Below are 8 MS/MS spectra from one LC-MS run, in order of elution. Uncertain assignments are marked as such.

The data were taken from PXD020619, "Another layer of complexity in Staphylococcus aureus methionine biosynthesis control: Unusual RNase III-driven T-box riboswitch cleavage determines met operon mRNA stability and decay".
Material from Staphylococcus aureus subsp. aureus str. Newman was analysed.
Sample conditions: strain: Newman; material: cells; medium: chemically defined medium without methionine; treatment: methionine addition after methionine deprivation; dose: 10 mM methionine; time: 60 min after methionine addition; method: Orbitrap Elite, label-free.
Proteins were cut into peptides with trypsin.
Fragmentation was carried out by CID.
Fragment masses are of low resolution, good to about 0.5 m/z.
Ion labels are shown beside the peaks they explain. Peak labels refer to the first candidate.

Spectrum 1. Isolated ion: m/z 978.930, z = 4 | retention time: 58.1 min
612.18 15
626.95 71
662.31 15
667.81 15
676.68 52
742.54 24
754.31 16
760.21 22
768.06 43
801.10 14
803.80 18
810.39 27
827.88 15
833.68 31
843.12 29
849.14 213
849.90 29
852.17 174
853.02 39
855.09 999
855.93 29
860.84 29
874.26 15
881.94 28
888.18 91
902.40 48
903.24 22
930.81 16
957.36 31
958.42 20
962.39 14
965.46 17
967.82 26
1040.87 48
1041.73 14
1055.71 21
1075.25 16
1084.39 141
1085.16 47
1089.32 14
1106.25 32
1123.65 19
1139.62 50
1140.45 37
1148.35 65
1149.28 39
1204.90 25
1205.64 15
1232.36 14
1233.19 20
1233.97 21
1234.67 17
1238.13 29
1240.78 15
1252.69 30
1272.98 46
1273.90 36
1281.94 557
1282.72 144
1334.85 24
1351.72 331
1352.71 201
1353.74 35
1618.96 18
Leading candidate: none found

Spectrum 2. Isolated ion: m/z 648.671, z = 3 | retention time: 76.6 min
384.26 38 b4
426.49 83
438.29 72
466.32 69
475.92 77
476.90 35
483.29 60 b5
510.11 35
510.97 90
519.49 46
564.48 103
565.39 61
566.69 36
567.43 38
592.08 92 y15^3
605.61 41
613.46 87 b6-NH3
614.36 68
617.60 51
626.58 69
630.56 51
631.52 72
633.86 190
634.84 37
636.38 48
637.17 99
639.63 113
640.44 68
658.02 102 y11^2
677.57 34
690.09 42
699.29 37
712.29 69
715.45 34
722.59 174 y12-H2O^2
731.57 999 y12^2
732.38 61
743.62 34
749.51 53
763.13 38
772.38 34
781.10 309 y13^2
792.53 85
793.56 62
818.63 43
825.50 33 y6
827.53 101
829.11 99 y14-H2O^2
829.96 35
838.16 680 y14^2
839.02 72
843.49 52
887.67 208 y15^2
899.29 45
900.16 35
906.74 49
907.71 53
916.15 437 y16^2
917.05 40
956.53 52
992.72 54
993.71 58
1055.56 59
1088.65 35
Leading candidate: LGVNVFSVSTDTH[+57.0215]FVHK
Assignment confidence: 0.40
Other candidates: LGVNVFSVSTDTHFVH[+57.0215]K (0.30); anything else (0.30)
The peaks do not settle the modification site.

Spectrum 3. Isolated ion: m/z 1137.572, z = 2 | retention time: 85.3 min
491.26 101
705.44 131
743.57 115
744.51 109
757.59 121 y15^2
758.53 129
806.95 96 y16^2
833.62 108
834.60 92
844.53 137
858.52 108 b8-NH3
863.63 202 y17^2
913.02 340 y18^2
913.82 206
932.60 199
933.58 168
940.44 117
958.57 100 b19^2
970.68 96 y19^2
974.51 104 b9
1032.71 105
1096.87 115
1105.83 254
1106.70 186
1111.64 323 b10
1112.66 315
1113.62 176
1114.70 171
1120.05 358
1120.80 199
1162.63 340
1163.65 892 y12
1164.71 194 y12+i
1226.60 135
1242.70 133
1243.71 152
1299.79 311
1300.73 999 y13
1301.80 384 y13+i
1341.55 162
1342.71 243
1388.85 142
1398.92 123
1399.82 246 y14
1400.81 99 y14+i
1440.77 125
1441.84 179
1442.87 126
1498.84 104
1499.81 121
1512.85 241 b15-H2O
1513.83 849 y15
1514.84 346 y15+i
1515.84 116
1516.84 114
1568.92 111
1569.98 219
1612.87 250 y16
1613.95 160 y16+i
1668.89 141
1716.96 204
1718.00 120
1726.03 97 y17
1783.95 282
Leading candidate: GNYDVLVNVHGGGFTGQAQ[+0.9840]AIR
Assignment confidence: 0.40
Other candidates: GNYDVLVNVHGGGFTGQ[+0.9840]AQAIR (0.35); GNYDVLVN[+0.9840]VHGGGFTGQAQAIR (0.05); anything else (0.20)
The peaks do not settle the modification site.

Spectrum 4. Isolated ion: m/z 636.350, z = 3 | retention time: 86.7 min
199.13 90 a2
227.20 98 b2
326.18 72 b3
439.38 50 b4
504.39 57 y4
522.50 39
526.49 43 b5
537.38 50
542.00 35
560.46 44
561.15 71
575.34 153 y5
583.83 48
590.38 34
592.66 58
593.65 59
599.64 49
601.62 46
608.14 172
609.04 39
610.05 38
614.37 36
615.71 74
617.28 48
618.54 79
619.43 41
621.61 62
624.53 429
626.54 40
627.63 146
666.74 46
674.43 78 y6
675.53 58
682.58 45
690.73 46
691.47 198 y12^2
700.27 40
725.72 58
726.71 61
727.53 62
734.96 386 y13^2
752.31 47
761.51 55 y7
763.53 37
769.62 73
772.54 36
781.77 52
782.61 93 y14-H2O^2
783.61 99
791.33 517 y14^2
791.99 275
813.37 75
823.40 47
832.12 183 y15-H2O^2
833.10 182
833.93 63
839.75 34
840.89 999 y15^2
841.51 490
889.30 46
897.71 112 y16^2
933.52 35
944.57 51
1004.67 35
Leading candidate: LLVISP[+15.9949]YDKTSVADIEK
Assignment confidence: 0.65
Other candidates: anything else (0.35)

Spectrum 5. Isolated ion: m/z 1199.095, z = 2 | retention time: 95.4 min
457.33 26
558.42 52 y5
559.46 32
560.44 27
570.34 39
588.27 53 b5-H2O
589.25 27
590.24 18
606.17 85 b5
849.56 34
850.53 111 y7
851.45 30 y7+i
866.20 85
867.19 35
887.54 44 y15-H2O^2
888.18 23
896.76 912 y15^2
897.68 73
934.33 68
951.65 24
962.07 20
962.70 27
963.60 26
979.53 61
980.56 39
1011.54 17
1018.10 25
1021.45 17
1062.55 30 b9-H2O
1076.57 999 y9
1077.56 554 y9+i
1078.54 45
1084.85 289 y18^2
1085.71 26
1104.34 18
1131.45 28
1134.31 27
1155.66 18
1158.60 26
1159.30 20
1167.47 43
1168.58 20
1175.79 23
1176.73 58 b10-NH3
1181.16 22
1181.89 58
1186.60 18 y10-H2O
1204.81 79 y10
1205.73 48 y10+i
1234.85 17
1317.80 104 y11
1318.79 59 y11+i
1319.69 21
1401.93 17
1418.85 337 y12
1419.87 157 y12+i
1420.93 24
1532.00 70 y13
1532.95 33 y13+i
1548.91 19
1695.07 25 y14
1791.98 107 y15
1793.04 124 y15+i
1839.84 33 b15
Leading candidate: [+57.0215]-GDFNDPYITLKPEYEAAQIR
Assignment confidence: 0.60
Other candidates: GD[+57.0215]FNDPYITLKPEYEAAQIR (0.10); anything else (0.30)
The peaks do not settle the modification site.

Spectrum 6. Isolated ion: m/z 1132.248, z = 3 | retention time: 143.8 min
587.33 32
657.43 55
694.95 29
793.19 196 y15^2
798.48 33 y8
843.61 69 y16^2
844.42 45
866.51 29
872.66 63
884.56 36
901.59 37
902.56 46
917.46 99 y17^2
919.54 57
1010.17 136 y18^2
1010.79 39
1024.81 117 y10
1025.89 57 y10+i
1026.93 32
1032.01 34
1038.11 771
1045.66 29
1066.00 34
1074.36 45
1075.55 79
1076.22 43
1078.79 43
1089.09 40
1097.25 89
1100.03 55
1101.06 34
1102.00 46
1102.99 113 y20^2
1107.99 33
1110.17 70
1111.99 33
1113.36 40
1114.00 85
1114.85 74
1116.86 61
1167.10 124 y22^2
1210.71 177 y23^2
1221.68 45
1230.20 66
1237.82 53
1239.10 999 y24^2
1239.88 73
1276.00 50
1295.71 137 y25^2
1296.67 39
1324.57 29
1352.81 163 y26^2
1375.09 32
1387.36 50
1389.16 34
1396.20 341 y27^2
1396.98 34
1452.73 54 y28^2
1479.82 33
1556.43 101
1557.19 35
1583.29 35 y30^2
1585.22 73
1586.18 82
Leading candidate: GATC[+57.0215]TISNIGSAGGQ[+0.9840]WFTPVINHPEVAILGIGR
Assignment confidence: 0.85
Other candidates: anything else (0.15)

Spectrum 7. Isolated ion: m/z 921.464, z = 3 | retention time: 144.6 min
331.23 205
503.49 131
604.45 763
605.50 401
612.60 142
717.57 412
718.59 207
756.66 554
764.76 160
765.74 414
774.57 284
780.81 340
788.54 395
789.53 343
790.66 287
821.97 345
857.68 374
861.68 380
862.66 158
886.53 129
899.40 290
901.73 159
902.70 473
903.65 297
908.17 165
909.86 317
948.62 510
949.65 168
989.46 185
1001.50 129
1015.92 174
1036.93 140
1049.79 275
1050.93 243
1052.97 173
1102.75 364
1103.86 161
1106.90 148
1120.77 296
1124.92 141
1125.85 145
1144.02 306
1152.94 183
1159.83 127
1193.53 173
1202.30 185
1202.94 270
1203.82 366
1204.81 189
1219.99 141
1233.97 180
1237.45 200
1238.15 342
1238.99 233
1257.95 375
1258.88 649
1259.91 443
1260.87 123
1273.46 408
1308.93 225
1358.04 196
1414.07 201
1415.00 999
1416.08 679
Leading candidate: unknown

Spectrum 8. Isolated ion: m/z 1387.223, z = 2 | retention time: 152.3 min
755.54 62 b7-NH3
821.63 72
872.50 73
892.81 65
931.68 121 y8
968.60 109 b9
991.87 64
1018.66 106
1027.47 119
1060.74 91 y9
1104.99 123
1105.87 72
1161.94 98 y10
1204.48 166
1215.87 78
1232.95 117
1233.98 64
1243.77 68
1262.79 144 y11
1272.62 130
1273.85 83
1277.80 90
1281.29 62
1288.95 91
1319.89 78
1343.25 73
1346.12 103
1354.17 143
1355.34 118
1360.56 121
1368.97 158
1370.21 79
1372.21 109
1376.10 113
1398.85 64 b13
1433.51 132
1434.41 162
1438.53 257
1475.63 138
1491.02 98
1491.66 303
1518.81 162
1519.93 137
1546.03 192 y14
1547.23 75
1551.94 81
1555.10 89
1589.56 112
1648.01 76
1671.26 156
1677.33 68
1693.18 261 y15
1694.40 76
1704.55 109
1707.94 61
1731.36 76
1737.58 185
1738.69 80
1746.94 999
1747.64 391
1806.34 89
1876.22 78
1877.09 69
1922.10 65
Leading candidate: VNDQTN[+0.9840]VPVIFGILTTESIEQAVER
Assignment confidence: 0.25
Other candidates: VN[+0.9840]DQTNVPVIFGILTTESIEQAVER (0.25); VNDQ[+0.9840]TNVPVIFGILTTESIEQAVER (0.15); anything else (0.35)
The peaks do not settle the modification site.